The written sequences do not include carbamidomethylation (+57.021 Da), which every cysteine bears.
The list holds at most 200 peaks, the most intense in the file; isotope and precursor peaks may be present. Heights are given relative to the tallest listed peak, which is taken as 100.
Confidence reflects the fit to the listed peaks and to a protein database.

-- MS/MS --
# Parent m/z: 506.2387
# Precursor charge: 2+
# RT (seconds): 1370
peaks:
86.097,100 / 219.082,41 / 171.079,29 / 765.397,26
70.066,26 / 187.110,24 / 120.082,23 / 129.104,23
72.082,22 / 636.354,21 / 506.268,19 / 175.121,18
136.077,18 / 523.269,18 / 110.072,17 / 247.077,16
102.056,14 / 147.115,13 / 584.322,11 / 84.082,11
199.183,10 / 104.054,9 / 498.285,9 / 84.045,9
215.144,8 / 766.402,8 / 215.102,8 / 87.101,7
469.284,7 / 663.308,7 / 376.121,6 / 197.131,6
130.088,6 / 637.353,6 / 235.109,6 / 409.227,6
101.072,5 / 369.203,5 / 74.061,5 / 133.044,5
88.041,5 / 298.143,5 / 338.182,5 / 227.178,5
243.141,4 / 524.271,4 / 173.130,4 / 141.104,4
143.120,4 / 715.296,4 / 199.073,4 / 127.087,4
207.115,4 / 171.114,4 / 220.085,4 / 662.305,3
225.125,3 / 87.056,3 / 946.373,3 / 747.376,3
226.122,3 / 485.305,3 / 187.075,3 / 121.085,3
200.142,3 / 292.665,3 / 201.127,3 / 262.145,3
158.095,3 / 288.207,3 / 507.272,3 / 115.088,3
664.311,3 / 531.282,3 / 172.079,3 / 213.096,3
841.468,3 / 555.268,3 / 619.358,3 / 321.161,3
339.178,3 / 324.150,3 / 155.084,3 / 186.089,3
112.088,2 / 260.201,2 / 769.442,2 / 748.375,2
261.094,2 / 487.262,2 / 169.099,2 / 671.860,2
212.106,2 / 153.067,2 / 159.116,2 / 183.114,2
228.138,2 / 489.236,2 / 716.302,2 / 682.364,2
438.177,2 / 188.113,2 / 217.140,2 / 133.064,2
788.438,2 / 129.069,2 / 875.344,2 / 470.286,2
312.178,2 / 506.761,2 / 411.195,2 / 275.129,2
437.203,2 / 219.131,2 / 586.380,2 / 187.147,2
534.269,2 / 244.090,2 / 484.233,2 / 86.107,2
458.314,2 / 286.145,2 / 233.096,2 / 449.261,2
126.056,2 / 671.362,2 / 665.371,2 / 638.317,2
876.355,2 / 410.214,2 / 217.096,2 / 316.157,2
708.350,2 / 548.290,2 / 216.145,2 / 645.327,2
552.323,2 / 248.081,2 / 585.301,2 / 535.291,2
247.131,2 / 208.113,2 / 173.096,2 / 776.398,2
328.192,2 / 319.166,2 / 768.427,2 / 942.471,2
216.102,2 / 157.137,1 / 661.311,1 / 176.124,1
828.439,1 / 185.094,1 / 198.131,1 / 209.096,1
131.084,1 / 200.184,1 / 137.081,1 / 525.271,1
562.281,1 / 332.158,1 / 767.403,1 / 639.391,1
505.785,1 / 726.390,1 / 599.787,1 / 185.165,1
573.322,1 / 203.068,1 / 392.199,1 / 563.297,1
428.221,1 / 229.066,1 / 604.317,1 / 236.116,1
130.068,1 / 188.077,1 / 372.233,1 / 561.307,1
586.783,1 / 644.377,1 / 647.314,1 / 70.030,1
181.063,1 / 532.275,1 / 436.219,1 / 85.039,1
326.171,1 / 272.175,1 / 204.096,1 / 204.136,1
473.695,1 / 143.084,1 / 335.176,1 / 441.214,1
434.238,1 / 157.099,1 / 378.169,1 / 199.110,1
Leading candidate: DMEINAYR [0.99]
Calculated monoisotopic mass: 1010.4491 Da
Share of listed intensity explained: 38%
Cleavages seen: 6 of 7
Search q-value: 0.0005
Source protein: Lamin-B2 (LMNB2, Q03252)
Position in protein: 385-392
Protein's organism: Homo sapiens
Measured neutral mass: 1010.463 Da
Residues whose order the peaks leave open: D1-M2
Peak identities: 175.121 y1; 338.182 y2; 409.227 y3; 523.269 y4; 636.354 y5; 765.397 y6; 247.077 b2; 376.121 b3; 158.095 y1-NH3; 321.161 y2-NH3; 392.199 y3-NH3; 229.066 b2-H2O; 88.041 a1; 219.082 a2; 428.221 internal-EINA; 84.045 immonium E-H2O; 86.097 immonium L/I; 87.056 immonium N; 102.056 immonium E; 104.054 immonium M; 112.088 immonium R-NH3; 136.077 immonium Y; 87.101 immonium L/I 13C; 137.081 immonium Y 13C; 176.124 y1 13C; 220.085 a2 13C; 248.081 b2 13C; 524.271 y4 13C; 525.271 y4 13C2; 637.353 y5 13C; 766.402 y6 13C; 767.403 y6 13C2

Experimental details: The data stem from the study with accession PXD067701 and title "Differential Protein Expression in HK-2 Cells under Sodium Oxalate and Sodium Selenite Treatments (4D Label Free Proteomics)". Sampled organism(s): Homo sapiens. Protein cleavage by trypsin. For these measurements the instrument was Q Exactive and fragmentation was done by HCD.